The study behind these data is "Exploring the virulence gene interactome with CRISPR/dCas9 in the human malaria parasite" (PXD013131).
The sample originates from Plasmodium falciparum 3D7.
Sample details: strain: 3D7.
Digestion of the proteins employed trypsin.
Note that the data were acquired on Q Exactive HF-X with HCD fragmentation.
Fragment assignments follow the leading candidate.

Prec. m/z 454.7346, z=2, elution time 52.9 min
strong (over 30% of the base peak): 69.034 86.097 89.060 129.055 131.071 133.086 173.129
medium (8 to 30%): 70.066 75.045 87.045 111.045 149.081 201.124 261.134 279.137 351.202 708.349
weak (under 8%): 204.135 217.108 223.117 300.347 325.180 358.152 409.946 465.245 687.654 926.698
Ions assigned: 204.135: y2 | 351.202: y3 | 465.245: y4 | 708.349: y6 | 201.124: b2 | 173.129: a2 | 358.152: internal GWN | 86.097: imm L/I
Best candidate: SIGWNFGK - confident, 99%
Mods: none | Share of listed intensity explained: 33% | Bonds covered: 4 of 7 | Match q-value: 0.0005 | Source protein: Glutathione peroxidase (PF3D7_1212000, Q8I5T2) | Neutral mass: 907.455 Da | Order taken from the database: S1-I2, G3-W4, G7-K8